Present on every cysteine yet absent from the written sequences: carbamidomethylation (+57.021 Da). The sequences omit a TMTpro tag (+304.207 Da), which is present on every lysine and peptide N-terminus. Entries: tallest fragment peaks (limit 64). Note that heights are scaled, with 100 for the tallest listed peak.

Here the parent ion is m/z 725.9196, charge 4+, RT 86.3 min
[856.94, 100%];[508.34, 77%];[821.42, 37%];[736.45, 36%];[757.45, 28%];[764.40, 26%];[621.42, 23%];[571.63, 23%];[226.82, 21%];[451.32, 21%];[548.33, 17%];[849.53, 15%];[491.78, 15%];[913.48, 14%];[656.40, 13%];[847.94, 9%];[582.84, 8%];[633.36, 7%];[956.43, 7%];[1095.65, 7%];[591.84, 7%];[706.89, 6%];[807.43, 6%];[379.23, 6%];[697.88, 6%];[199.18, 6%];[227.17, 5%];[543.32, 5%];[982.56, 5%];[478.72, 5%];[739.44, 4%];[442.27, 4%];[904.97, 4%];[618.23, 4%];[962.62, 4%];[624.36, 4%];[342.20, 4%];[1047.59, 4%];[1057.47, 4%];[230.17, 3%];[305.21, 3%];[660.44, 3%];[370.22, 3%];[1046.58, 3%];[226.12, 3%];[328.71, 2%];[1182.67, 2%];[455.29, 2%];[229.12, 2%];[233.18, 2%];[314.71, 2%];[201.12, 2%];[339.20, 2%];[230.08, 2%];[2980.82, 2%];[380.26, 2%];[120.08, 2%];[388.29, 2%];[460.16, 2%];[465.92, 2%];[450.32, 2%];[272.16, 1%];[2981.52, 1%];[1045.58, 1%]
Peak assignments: {"y1 +K": 451.32, "y2 +G": 508.34, "y3 +L": 621.42, "y4 +D": 736.45, "y5 +I": 849.53, "y6 +L": 962.62, "b1 +H": 442.27, "b2 +T": 543.32, "b2(2+)": 272.16, "b3 +I": 656.40, "b3(2+)": 328.71, "b4 +T": 757.45, "b4(2+)": 379.23, "b6 +PQ": 982.56, "b6(2+)": 491.78, "b7 +L": 1095.65, "b7(2+)": 548.33, "b8 +S": 1182.67, "b8(2+)": 591.84, "b10(2+) +TE": 706.89, "b11(2+) +D": 764.40, "b12(2+) +N": 821.42, "b13(2+) +A": 856.94, "b14(2+) +L": 913.48, "b4-H2O": 739.44, "b4-H2O(2+)": 370.22, "b8-H2O(2+)": 582.84, "b9-H2O(2+)": 633.36, "b10-H2O(2+)": 697.88, "b13-H2O(2+)": 847.94, "b14-NH3(2+)": 904.97, "int LL-CO": 199.18, "int LS": 201.12, "int PQ": 226.12, "int LL": 227.17, "int ID": 229.12, "int DN": 230.08, "int PQL": 339.20, "int LID": 342.20, "int LLID": 455.29, "int TEDN": 460.16, "tag ion": 305.21}
Interpretation: HTITPQLSTEDNALLLIDLGK (99%)
Molecular formula: C117[13C]14H220N28[15N]4O40 | Calculated monoisotopic mass: 2899.6516 Da | Precursor mass error: -0.8 ppm

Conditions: Proteolysis was carried out with trypsin. Note that the instrument was Orbitrap Fusion Lumos.